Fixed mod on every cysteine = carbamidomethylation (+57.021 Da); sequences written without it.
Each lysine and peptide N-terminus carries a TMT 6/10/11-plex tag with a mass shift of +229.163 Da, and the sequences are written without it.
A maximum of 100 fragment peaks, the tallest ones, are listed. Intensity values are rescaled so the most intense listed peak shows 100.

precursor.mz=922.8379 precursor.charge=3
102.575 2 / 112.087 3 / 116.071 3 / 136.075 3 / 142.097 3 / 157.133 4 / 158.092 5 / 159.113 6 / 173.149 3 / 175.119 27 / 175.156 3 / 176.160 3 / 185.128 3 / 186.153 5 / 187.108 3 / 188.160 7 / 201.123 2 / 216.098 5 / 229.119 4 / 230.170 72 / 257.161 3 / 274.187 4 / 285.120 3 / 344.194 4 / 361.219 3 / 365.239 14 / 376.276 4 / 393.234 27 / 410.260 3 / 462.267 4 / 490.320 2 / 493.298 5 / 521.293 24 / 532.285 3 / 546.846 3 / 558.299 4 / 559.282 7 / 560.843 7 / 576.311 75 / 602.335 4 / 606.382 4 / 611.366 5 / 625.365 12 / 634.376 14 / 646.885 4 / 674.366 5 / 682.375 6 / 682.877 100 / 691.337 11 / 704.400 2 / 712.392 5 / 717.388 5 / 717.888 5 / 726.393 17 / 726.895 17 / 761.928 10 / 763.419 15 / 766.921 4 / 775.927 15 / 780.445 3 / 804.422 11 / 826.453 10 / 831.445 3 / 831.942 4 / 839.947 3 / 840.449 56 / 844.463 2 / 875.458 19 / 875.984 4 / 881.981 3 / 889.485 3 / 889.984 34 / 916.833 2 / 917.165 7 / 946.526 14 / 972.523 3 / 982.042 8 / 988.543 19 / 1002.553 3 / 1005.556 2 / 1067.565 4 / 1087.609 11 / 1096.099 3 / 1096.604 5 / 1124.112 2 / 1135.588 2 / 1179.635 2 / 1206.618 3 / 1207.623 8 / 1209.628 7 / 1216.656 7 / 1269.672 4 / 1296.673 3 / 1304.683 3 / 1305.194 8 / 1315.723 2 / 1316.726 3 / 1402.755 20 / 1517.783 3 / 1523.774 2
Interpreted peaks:
m/z 112.087: imm. R-NH3
m/z 136.075: imm. Y
m/z 157.133: int. LA-CO
m/z 158.092: y1-NH3+
m/z 159.113: int. SV-CO
m/z 175.119: y1+
m/z 185.128: int. LA
m/z 187.108: int. SV
m/z 201.123: int. VE-CO
m/z 216.098: int. NT
m/z 229.119: int. VE
m/z 230.170: cleaved tag
m/z 257.161: y2-NH3+
m/z 274.187: y2+
m/z 344.194: y3-NH3+
m/z 361.219: y3+
m/z 365.239: a1+
m/z 393.234: b1+
m/z 462.267: y4+
m/z 493.298: a2+
m/z 521.293: b2+
m/z 558.299: y5-H2O+
m/z 559.282: y5-NH3+
m/z 560.843: b5++
m/z 576.311: y5+
m/z 602.335: int. KED
m/z 606.382: a3+
m/z 625.365: b6++
m/z 634.376: b3+
m/z 674.366: b7-NH3++
m/z 682.877: b7++
m/z 691.337: y6+
m/z 717.388: b8-H2O++
m/z 717.888: b8-H2O++ iso1
m/z 726.393: b8++
m/z 726.895: b8++ iso1
m/z 763.419: b4+
m/z 766.921: b9-H2O++
m/z 775.927: b9++
m/z 804.422: y7+
m/z 831.445: b10-H2O++
m/z 831.942: b10-NH3++
m/z 840.449: b10++
m/z 875.458: y8+
m/z 889.984: b11++
m/z 916.833: p-H2O+++
m/z 917.165: p-NH3+++
m/z 946.526: b12++
m/z 982.042: b13++
m/z 988.543: y9+
m/z 1002.553: y16++
m/z 1087.609: y10+
m/z 1096.099: b15++
m/z 1096.604: b15++ iso1
m/z 1216.656: y11+
m/z 1315.723: y12+
m/z 1316.726: y12+ iso1
m/z 1402.755: y13+
m/z 1517.783: y14+
Interpretation: YQLEKEDSVEVLAIDNTSVR (prob. 99%)
Modifications: only the fixed ones | Molecular formula: C115[13C]8H202N28[15N]2O41 | Theoretical neutral mass: 2765.4853 Da | Precursor error: +2.4 ppm | Explained intensity: 83% | Cleavages seen: 19 of 19 | Source protein: Methylmalonyl-CoA mutase, mitochondrial (Mmut, P16332) | Residues: 490-509 | Taxon: Mus musculus

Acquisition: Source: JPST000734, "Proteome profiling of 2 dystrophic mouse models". The sample under study is from Mus musculus. Conditions of this sample: strain: C57BL/6 background; material: tibialis anterior muscle; health: mixed: healthy and Duchenne muscular dystrophy models; multiplexed genotypes: wild type, mdx, mdx52 (3 mice each); fraction: IEF fraction 27. Digest: trypsin. Spectra were recorded on Q Exactive using HCD fragmentation.